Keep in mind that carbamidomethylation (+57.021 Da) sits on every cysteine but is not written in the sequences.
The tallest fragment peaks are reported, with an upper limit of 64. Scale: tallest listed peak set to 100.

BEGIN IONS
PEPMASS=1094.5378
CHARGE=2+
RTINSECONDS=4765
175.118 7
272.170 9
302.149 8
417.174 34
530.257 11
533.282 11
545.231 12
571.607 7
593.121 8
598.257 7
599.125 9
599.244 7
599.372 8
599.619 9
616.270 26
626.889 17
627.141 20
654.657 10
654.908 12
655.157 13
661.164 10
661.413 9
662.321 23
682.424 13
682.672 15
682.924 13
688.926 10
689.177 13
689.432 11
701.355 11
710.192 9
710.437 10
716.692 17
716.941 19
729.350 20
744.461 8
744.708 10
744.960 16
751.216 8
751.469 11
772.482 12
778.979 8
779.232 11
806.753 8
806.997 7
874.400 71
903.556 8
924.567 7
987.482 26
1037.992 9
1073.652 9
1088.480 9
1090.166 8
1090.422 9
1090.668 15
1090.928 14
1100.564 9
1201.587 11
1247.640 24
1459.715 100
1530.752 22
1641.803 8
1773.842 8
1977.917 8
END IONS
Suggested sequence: IPGFDQAPDFIIPDEFNPR (very high)
PTMs: none
Elemental formula: C102H146N24O30
Calculated monoisotopic mass: 2187.0637 Da
Share of listed intensity explained: 51%
Bond coverage: 14 of 18
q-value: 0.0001
Source protein: Uncharacterized protein (Moth_2280, Q2RG72)
Residues: 235-253
Stretches of unproven order: G3-F4, P8-D9, P13-D14, F16-N17
Identified fragments: 175.12: y1, 272.17: y2, 302.15: PGF internal, 417.17: PGFD internal, 530.26: b5, 533.28: y4, 545.23: PGFDQ internal, 616.27: PGFDQA internal, 662.32: y5, 701.36: a7, 729.35: b7, 874.40: y7, 987.48: y8, 1037.99: y18(2+), 1100.56: y9, 1201.59: b11, 1247.64: y10, 1459.72: y12, 1530.75: y13, 1641.80: y14-17, 1773.84: y15, 1977.92: y17

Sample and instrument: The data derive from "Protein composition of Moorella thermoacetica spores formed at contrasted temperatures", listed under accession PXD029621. In terms of species, the sample is from Moorella thermoacetica ATCC 39073. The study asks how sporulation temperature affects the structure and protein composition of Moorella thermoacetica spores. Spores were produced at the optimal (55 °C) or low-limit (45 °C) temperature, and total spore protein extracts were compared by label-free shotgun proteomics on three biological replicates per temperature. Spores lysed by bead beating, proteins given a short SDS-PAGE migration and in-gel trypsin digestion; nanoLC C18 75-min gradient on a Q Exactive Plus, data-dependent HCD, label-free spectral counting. Sample conditions: strain: ATCC 39073; material: spores; treatment: sporulation at 55 °C; medium: meat liver agar; extract: total spore protein extract. Proteins were digested with trypsin. Measured on Exactive Plus (HCD).